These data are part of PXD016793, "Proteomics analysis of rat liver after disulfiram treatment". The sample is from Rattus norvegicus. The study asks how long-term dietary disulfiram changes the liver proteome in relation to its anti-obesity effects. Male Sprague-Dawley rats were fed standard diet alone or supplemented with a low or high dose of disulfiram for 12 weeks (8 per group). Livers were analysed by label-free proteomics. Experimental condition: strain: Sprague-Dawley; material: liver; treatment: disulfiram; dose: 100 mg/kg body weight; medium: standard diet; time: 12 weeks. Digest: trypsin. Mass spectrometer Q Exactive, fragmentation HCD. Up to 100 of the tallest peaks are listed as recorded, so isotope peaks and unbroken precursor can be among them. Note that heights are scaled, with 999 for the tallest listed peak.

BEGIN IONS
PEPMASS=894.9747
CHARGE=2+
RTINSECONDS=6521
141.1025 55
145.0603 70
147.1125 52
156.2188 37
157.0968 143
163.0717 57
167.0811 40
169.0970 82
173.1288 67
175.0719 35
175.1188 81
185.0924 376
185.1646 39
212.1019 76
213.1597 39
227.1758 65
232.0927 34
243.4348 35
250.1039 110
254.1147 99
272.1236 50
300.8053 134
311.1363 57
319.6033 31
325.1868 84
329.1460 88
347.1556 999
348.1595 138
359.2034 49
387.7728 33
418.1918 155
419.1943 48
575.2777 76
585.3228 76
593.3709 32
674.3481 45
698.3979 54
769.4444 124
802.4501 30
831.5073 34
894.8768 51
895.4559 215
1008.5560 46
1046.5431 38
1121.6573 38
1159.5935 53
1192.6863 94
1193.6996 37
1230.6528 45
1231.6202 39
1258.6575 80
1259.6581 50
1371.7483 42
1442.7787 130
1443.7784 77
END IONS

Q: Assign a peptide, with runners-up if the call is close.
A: YSPNIVKEDLVLAPSSG
Match confidence: 99%

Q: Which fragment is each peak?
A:
internal-AP-CO 141.1025
y2-H2O 145.0603
internal-SP-CO 157.0968
y2 163.0717
internal-SP-H2O 167.0811
internal-AP 169.0970
internal-SS 175.0719
internal-SP 185.0924
internal-IV-CO 185.1646
internal-PN 212.1019
internal-IV 213.1597
y3-H2O 232.0927
y3 250.1039
internal-PSS-H2O 254.1147
internal-PSS 272.1236
internal-PNI 325.1868
y4-H2O 329.1460
y4 347.1556
y4 isotope 348.1595
y5 418.1918
y5 isotope 419.1943
b5 575.2777
b6 674.3481
b7 802.4501
b10 1159.5935
b11 1258.6575
b11 isotope 1259.6581
b12 1371.7483
b13 1442.7787
b13 isotope 1443.7784